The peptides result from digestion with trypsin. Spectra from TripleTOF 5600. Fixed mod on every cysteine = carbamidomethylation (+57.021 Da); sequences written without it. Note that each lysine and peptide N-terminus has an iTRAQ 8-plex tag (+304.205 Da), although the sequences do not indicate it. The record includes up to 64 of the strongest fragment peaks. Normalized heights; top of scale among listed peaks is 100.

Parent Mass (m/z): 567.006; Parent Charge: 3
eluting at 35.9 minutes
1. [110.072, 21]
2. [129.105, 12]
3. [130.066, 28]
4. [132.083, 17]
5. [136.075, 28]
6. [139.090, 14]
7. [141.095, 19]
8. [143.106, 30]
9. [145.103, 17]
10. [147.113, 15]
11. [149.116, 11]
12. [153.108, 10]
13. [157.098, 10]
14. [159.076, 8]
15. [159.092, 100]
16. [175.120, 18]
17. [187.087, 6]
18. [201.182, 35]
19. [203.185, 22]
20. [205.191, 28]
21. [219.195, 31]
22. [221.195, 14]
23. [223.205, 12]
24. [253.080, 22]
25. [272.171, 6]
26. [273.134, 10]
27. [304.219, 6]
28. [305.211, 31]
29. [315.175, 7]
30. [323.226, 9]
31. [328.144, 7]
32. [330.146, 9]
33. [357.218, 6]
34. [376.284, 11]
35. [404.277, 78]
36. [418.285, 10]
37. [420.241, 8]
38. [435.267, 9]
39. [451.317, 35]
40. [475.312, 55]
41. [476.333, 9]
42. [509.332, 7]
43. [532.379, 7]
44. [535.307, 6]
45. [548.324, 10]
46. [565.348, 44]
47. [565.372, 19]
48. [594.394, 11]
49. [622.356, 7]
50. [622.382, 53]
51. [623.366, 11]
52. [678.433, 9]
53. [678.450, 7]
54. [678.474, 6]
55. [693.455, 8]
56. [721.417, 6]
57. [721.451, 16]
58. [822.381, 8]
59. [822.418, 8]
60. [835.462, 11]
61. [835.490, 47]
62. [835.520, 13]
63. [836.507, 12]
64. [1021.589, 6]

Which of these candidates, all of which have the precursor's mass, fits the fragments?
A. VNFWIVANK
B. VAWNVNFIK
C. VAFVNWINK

C - VAFVNWINK.

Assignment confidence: 99%
Ion assignments: y1 451.317, y2 565.372, y3 678.450, b1 404.277, b2 475.312, b3 622.382, b4 721.451, b5 835.490, b6 1021.589, y2-NH3 548.324, a1 376.284, a3 594.394, a4 693.455, Imm-W 159.092, cleaved tag 305.211